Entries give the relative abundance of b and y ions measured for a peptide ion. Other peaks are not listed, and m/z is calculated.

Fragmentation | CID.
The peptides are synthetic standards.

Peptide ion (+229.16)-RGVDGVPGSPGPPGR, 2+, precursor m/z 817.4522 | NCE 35
386.2713|4% (b1)
426.2459|2% (y4)
483.2674|1% (y5)
527.7958|3% (b9(2+))
542.3612|2% (b3)
546.7753|1% (y12(2+))
580.3202|6% (y6)
604.8329|1% (b11(2+))
653.3593|2% (b12(2+))
657.3881|91% (b4)
667.3522|9% (y7)
714.4096|2% (b5)
730.3964|3% (b14(2+))
821.4265|4% (y9)
967.5522|1% (b8)
977.5163|100% (y11)
1054.5842|3% (b9)
1092.5432|2% (y12)
1208.6584|2% (b11)
1248.6332|7% (y14)
1459.7855|3% (b14)

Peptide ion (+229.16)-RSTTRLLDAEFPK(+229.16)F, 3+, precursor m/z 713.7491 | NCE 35
310.7021|1% (y3(2+))
384.2363|2% (y4(2+))
386.2713|4% (b1)
416.2535|3% (b5(2+))
472.7956|2% (b6(2+))
473.3033|2% (b2)
523.3442|3% (y2)
529.3376|8% (b7(2+))
574.3510|5% (b3)
586.8511|100% (b8(2+))
598.3317|1% (y8(2+))
620.3969|27% (y3)
622.3696|9% (b9(2+))
654.8737|3% (y9(2+))
675.3987|2% (b4)
686.8909|17% (b10(2+))
732.9243|1% (y10(2+))
760.4252|5% (b11(2+))
767.4653|18% (y4)
783.4481|1% (y11(2+))
833.9719|2% (y12(2+))
877.4879|9% (y13(2+))
896.5079|4% (y5)
967.5450|45% (y6)
1082.5720|4% (y7)
1172.6949|2% (b8)

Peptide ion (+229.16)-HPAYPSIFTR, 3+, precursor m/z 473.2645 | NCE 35
175.1190|3% (y1)
232.6446|3% (b2(2+))
268.6632|38% (y4(2+))
276.1666|1% (y2)
349.6948|45% (b4(2+))
360.7056|100% (y6(2+))
367.2291|38% (b1)
398.2212|2% (b5(2+))
423.2350|12% (y3)
441.7372|31% (b6(2+))
498.2792|1% (b7(2+))
526.2822|30% (y9(2+))
535.3190|42% (b3)
536.3191|22% (y4)
571.8134|3% (b8(2+))
622.3373|2% (b9(2+))
623.3511|13% (y5)
698.3823|43% (b4)
720.4039|59% (y6)
883.4672|13% (y7)

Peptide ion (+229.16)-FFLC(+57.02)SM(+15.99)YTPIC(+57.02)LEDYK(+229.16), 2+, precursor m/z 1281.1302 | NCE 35
376.2757|10% (y1)
377.2386|8% (b1)
524.3070|22% (b2)
539.3391|100% (y2)
637.3911|29% (b3)
654.3660|27% (y3)
684.3575|2% (y9(2+))
765.8892|4% (y10(2+))
783.4086|15% (y4)
797.4218|26% (b4)
884.4538|29% (b5)
896.4927|14% (y5)
962.9382|2% (y13(2+))
1019.4803|4% (y14(2+))
1031.4891|19% (b6)
1056.5233|44% (y6)
1093.0145|4% (y15(2+))
1169.6074|9% (y7)
1194.5525|39% (b7)
1266.6602|75% (y8)
1295.6002|29% (b8)
1367.7078|45% (y9)
1505.7371|16% (b10)
1530.7711|28% (y10)
1665.7677|5% (b11)
1677.8065|8% (y11)
1764.8386|10% (y12)
1778.8517|4% (b12)
1907.8943|6% (b13)
1924.8693|11% (y13)

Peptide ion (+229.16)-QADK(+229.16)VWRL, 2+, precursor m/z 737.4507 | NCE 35
287.1790|1% (y4(2+))
288.2030|2% (y2)
358.2288|12% (b1)
429.2659|8% (b2)
451.2790|4% (b4(2+))
465.8080|60% (y5(2+))
474.2823|6% (y3)
500.8132|5% (b5(2+))
523.3214|3% (y6(2+))
544.2928|100% (b3)
558.8400|3% (y7(2+))
573.3508|5% (y4)
593.8528|11% (b6(2+))
671.9034|91% (b7(2+))
901.5507|6% (b4)
930.6086|96% (y5)
1000.6191|8% (b5)
1045.6356|9% (y6)
1116.6727|14% (y7)
1186.6985|6% (b6)

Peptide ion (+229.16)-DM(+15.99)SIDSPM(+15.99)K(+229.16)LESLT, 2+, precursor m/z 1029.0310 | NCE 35
345.1971|10% (b1)
492.2325|2% (b2)
579.2646|3% (b3)
692.3486|7% (b4)
748.3805|6% (b9(2+))
804.9225|10% (b10(2+))
807.3756|100% (b5)
856.9360|2% (y13(2+))
869.4438|36% (b11(2+))
894.4076|11% (b6)
912.9598|25% (b12(2+))
919.5662|9% (y6)
969.5018|65% (b13(2+))
1066.6016|2% (y7)
1138.4957|2% (b8)
1163.6543|12% (y8)
1250.6864|80% (y9)
1365.7133|7% (y10)
1478.7974|2% (y11)
1565.8293|3% (y12)
1712.8647|4% (y13)

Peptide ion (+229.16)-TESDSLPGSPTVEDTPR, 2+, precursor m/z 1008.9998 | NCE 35
331.2179|3% (b1)
373.2194|23% (y3)
460.2605|10% (b2)
488.2463|5% (y4)
547.2925|5% (b3)
617.2889|3% (y5)
662.3195|76% (b4)
716.3574|2% (y6)
749.3515|36% (b5)
817.4050|3% (y7)
843.8945|1% (y16(2+))
862.4355|68% (b6)
914.4578|20% (y8)
959.4883|10% (b7)
1001.4898|1% (y9)
1016.5098|2% (b8)
1058.5112|6% (y10)
1103.5417|15% (b9)
1155.5641|100% (y11)
1268.6481|7% (y12)
1301.6422|2% (b11)
1355.6802|58% (y13)
1400.7107|3% (b12)
1470.7070|4% (y14)
1529.7533|6% (b13)
1557.7391|8% (y15)
1644.7802|27% (b14)
1686.7817|2% (y16)
1745.8279|2% (b15)
1842.8806|1% (b16)

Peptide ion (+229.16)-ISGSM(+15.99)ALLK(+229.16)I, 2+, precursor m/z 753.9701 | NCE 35
343.2543|29% (b1)
430.2863|12% (b2)
467.3039|3% (y6(2+))
487.3078|9% (b3)
489.3598|31% (y2)
574.3398|13% (b4)
582.8466|5% (y9(2+))
602.4438|25% (y3)
688.4228|100% (b9(2+))
715.5280|26% (y4)
786.5651|14% (y5)
792.4123|7% (b6)
905.4964|15% (b7)
933.6005|5% (y6)
1018.5804|19% (b8)
1020.6324|5% (y7)
1077.6539|9% (y8)
1164.6859|40% (y9)

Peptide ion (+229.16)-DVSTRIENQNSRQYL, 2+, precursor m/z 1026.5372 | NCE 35
345.1971|4% (b1)
444.2656|2% (b2)
632.3453|1% (b4)
666.3569|2% (y5)
693.8624|1% (b10(2+))
761.3920|1% (y12(2+))
780.3999|2% (y6)
788.4464|4% (b5)
804.9081|2% (y13(2+))
815.4290|7% (b12(2+))
854.4423|100% (y14(2+))
879.4583|4% (b13(2+))
901.5305|1% (b6)
908.4584|2% (y7)
960.9899|17% (b14(2+))
1030.5730|2% (b7)
1144.6160|1% (b8)
1151.5439|2% (y9)
1264.6281|3% (y10)
1272.6746|1% (b9)
1386.7175|1% (b10)

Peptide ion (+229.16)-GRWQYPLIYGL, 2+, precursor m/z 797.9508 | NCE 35
352.1867|3% (y3)
443.2928|2% (b2)
460.7506|3% (b5(2+))
509.2770|10% (b6(2+))
565.8190|59% (b7(2+))
622.3611|100% (b8(2+))
629.3721|2% (b3)
654.8586|2% (y10(2+))
675.4076|16% (y6)
703.8928|78% (b9(2+))
732.4035|61% (b10(2+))
757.4307|8% (b4)
838.4709|3% (y7)
920.4940|18% (b5)
1017.5468|1% (b6)
1130.6309|9% (b7)
1243.7148|14% (b8)